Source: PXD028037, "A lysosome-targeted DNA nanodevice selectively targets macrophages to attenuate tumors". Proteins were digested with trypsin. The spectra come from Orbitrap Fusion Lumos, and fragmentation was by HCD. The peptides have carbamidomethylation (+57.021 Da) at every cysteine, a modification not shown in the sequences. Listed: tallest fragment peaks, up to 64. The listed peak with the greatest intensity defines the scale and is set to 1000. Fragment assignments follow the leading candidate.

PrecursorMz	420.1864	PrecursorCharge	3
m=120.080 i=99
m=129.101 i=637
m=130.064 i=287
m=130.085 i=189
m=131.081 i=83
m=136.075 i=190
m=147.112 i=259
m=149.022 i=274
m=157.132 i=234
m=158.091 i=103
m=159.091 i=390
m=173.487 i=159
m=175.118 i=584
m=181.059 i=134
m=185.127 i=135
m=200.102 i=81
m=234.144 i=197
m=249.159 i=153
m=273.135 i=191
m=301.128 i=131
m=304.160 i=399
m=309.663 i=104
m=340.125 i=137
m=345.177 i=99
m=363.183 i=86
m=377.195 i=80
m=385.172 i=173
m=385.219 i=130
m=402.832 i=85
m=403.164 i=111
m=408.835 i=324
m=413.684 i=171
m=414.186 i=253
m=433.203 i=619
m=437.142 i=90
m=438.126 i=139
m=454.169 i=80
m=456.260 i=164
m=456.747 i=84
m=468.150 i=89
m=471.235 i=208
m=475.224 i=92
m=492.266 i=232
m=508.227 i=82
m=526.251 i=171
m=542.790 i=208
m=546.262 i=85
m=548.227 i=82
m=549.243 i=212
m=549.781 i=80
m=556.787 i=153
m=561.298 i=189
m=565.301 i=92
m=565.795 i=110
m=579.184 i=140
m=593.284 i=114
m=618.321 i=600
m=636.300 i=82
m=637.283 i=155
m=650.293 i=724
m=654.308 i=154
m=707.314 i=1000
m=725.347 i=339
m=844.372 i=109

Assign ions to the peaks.
m/z 158.091: y1-NH3
m/z 159.091: imm W
m/z 175.118: y1
m/z 304.160: y2
m/z 309.663: y5^2
m/z 414.186: parent-H2O^3
m/z 433.203: y3
m/z 437.142: b4-H2O
m/z 438.126: b4-NH3
m/z 508.227: y8-NH3^2
m/z 561.298: y4
m/z 618.321: y5

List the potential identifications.
1. (pyro)-QDNNWGKEER (confident)
Probably mixed in: HYLGHTDCVR (3+, m/z 419.87): b2 301.128, b4 471.235, y4 549.243, y5 650.293, y7 844.372